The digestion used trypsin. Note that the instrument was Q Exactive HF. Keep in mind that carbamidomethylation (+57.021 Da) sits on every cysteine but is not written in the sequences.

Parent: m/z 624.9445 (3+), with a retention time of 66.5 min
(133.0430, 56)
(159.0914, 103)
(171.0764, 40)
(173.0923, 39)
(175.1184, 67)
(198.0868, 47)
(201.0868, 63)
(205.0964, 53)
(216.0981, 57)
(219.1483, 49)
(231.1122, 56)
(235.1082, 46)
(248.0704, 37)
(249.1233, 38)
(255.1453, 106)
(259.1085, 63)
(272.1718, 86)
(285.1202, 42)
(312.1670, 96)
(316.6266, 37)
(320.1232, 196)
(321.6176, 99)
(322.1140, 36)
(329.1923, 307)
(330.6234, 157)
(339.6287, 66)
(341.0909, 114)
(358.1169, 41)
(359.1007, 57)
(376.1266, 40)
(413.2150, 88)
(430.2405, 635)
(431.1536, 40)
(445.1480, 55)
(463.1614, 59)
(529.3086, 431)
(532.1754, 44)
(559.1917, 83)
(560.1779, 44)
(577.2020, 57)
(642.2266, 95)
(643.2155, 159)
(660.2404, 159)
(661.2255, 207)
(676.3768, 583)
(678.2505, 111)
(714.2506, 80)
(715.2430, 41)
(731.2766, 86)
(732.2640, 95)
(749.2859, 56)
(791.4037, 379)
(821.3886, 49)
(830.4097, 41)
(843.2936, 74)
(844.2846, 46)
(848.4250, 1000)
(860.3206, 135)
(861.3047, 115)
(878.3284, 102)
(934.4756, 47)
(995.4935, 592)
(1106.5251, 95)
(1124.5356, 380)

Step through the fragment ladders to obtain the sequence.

At charge 3+, a precursor m/z of 624.9445 gives a neutral mass of 1871.812 Da.

y series, C-terminal end first, starting from the mass of water plus a proton (19.018):
y1 175.1184: +156.1006 = R
y2 272.1718: +97.0534 = P
y3 329.1923: +57.0205 = G
y4 430.2405: +101.0482 = T
y5 529.3086: +99.0681 = V
y6 676.3768: +147.0682 = F
y7 791.4037: +115.0269 = D
y8 848.4250: +57.0213 = G
y9 995.4935: +147.0685 = F
y10 1124.5356: +129.0421 = E
Mass difference, last y ion to MH+: 748.28 = a stretch that the mass alone does not identify

b ions read from the N-terminal end; the starting point is a proton (1.007):
b2 216.0981: +215.0908 = a gap (could be N + T, or Q + S, in either order)
b3 376.1266: +160.0285 = C(+57.02)
b4 463.1614: +87.0348 = S
b5 577.2020: +114.0406 = N
b6 678.2505: +101.0485 = T
b7 749.2859: +71.0354 = A
b8 878.3284: +129.0425 = E

So far the sequence reads <215.0908>CSNTAEFGDFVTGPR, with masses in place of the unread parts.

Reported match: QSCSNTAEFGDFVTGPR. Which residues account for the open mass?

- QS: calculated 215.091, observed 215.0908
Its calculated mass is 1871.811 Da, and the precursor gives 1871.812.

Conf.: secure, 99%
Labelled peaks: 133.0430 is immonium C(cam), 173.0923 is internal-TA, 175.1184 is y(1), 198.0868 is b(2)-H2O, 201.0868 is internal-AE, 205.0964 is internal-FG, 216.0981 is b(2), 248.0704 is internal-SC, 255.1453 is y(2)-NH3, 272.1718 is y(2), 312.1670 is y(3)-NH3, 320.1232 is internal-FGD, 329.1923 is y(3), 358.1169 is b(3)-H2O, 359.1007 is b(3)-NH3, 376.1266 is b(3), 413.2150 is y(4)-NH3, 430.2405 is y(4), 445.1480 is b(4)-H2O, 463.1614 is b(4), 529.3086 is y(5), 559.1917 is b(5)-H2O, 560.1779 is b(5)-NH3, 577.2020 is b(5), 660.2404 is b(6)-H2O, 661.2255 is b(6)-NH3, 676.3768 is y(6), 678.2505 is b(6), 731.2766 is b(7)-H2O, 732.2640 is b(7)-NH3, 749.2859 is b(7), 791.4037 is y(7), 830.4097 is y(8)-H2O, 848.4250 is y(8), 860.3206 is b(8)-H2O, 861.3047 is b(8)-NH3, 878.3284 is b(8), 995.4935 is y(9), 1106.5251 is y(10)-H2O, 1124.5356 is y(10)